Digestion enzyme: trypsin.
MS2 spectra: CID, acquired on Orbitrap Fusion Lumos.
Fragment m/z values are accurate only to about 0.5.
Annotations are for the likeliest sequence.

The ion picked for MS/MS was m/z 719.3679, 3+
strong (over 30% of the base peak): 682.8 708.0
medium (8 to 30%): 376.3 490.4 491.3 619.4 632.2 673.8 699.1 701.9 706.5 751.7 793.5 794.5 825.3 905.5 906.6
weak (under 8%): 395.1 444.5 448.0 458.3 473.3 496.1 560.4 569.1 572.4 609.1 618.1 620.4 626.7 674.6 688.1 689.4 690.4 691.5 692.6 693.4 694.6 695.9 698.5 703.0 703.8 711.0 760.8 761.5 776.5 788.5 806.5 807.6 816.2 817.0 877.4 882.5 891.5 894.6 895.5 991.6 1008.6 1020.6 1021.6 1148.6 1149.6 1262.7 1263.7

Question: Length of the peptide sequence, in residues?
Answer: The peptide is 15 residues long.

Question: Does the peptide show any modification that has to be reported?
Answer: Yes, this peptide carries a TMT 6/10/11-plex tag on the N-terminus and a TMT 6/10/11-plex tag on K15.

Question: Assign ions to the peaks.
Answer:
682.8 → b10++
490.4 → y2+
793.5 → y5+
905.5 → b6+
632.2 → b9++
706.5 → y4+
619.4 → y3+
376.3 → y1+
794.5 → y5+ iso1
491.3 → y2+ iso1
894.6 → y6+
572.4 → b3+
1020.6 → b7+
620.4 → y3+ iso1
806.5 → b5+
1148.6 → b8+
895.5 → y6+ iso1
689.4 → y4-NH3+
1008.6 → y7+
991.6 → y7-NH3+
788.5 → b5-H2O+
1262.7 → b9+
473.3 → y2-NH3+
458.3 → b2+

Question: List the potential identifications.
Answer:
1. [TMT6plex]-EVNFSVDQNTSSENK[TMT6plex] [99%]

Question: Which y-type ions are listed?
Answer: y1, y2, y3, y4, y5, y6 and y7.

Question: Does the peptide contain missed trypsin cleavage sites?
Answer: No missed cleavages.